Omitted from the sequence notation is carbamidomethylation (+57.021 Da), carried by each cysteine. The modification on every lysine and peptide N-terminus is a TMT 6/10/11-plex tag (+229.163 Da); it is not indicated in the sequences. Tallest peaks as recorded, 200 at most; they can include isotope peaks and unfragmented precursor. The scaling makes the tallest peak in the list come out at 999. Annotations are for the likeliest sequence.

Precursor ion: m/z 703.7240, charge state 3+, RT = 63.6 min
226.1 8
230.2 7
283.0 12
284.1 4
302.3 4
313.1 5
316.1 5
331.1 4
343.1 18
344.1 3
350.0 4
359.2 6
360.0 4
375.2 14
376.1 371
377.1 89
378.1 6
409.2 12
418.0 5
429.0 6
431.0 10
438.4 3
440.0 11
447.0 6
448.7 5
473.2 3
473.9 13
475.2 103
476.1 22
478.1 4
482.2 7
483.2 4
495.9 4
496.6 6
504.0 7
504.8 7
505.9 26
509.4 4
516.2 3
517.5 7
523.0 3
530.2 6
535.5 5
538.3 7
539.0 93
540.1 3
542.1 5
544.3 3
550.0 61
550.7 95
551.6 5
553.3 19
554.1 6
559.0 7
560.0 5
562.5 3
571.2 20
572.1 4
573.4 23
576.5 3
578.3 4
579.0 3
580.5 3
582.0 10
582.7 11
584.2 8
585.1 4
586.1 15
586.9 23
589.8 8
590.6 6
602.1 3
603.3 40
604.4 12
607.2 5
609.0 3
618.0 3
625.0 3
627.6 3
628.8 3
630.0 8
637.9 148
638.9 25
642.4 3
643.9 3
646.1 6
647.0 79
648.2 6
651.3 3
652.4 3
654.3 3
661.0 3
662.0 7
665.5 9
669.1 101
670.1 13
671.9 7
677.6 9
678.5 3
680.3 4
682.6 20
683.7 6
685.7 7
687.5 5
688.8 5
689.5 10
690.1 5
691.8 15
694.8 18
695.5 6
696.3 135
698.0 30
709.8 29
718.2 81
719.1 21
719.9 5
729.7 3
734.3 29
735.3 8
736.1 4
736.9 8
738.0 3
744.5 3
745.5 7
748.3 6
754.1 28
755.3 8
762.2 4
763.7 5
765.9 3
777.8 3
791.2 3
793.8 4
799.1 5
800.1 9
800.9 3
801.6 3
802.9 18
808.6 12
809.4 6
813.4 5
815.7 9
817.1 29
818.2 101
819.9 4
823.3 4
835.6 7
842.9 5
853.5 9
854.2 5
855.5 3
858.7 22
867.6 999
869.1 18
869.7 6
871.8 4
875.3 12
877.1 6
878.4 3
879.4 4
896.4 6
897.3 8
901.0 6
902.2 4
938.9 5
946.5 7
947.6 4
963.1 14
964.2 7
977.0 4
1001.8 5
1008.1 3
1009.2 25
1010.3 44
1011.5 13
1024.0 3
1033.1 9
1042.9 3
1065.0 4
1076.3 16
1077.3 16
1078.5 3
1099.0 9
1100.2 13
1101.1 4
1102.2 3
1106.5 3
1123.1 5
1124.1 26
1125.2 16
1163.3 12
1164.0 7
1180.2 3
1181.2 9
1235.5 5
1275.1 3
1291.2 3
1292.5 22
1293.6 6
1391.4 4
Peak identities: 376.1 [y1 +K], 475.2 [y2 +V], 603.3 [y3 +Q], 718.2 [y4 +D], 571.2 [b3 +NQV], 734.3 [b4 +Y], 539.0 [b7^2+ +TQL], 1292.5 [b9 +SE], 696.3 [b10^2+ +V], 867.6 [b13^2+ +DQV], 573.4 [b8-H2O^2+], 637.9 [y9^2+ or b9-H2O^2+], 818.2 [b12^2+ or b5-NH3], 377.1 [y1 isotope], 476.1 [y2 isotope], 572.1 [b3 isotope], 604.4 [y3 isotope], 719.1 [y4 isotope], 735.3 [b4 isotope], 1293.6 [b9 isotope]
Proposed peptides:
1. NQVYTQLSEVDQVK (99%)
Modifications: only the fixed ones
Molecular formula: C87[13C]8H155N21[15N]2O30
Monoisotopic mass: 2108.1519 Da
Matched intensity: 58%
Protein's organism: Mus musculus

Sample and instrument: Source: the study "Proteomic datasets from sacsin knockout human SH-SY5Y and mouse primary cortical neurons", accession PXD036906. Biological source: Mus musculus. The sample was digested using trypsin. Fragmentation | CID. Fragment m/z values are accurate only to about 0.5.